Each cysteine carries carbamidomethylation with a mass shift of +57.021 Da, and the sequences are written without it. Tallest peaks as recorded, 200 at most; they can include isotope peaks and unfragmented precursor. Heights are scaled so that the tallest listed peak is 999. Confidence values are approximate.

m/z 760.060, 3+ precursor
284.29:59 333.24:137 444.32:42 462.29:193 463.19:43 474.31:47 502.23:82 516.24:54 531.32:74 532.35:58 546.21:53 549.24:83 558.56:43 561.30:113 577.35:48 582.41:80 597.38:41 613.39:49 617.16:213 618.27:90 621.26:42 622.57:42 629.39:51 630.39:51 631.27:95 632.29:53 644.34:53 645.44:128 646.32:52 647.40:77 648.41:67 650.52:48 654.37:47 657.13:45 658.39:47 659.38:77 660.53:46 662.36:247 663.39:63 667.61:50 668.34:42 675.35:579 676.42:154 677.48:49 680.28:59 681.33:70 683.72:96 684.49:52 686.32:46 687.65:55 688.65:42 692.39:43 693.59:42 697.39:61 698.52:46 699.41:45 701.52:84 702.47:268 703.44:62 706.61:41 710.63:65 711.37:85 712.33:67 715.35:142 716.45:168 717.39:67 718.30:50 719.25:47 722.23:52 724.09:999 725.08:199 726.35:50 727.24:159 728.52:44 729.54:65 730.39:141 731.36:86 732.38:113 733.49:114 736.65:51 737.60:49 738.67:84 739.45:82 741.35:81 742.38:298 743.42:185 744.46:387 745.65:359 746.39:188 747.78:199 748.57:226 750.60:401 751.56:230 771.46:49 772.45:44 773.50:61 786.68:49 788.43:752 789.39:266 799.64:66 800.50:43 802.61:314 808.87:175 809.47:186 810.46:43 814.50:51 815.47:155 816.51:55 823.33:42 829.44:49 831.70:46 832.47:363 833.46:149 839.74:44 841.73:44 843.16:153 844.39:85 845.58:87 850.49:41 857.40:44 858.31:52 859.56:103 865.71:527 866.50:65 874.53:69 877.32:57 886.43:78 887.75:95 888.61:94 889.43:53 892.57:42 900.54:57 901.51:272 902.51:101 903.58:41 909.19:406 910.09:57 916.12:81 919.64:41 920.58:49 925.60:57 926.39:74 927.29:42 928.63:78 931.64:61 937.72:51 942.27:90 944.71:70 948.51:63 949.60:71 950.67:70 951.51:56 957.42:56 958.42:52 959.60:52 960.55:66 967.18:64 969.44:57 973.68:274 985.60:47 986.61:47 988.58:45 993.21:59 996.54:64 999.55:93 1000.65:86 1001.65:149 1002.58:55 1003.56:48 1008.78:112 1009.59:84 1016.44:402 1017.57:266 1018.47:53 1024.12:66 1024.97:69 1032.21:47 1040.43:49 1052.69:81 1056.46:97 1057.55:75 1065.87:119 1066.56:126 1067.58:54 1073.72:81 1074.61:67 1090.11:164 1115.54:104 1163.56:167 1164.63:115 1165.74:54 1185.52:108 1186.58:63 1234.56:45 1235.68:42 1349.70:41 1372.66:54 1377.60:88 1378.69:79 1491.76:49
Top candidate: YINSAIVAPDAFDIINVEADK
Confidence in the match: confident
PTMs: none
Chemical formula: C103H160N24O34
Intensity explained: 43%
Precursor neutral mass: 2277.158 Da
Fragment annotation: {"333.24": "y3", "462.29": "y4", "463.19": "y4 iso1", "549.24": "b5", "561.30": "y5", "582.41": "y10^2", "644.34": "b6-H2O", "662.36": "b6", "663.39": "b6 iso1", "675.35": "y6", "676.42": "y6 iso1", "724.09": "y13^2", "744.46": "b7-NH3", "750.60": "y14-H2O^2", "788.43": "y7", "789.39": "y7 iso1", "802.61": "b15^2", "808.87": "y15^2", "814.50": "b8-H2O", "815.47": "b8-NH3", "816.51": "b8-NH3 iso1", "832.47": "b8", "833.46": "b8 iso1", "859.56": "b16^2", "865.71": "y16^2", "901.51": "y8", "902.51": "y8 iso1", "909.19": "b17^2", "973.68": "b18^2", "999.55": "y9-NH3", "1001.65": "y19^2", "1016.44": "y9", "1017.57": "y9 iso1", "1066.56": "b20^2", "1115.54": "b11", "1163.56": "y10", "1164.63": "y10 iso1", "1349.70": "y12", "1377.60": "b13", "1378.69": "b13 iso1"}

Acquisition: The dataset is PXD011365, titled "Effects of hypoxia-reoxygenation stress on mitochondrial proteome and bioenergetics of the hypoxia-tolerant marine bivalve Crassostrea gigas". This sample is of Magallana gigas origin. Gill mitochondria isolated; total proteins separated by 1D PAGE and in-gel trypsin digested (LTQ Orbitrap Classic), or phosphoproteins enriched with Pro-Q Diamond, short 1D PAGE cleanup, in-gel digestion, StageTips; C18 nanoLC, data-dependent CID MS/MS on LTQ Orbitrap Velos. Proteins were digested with trypsin. Expect fragment mass errors of up to 0.5 m/z.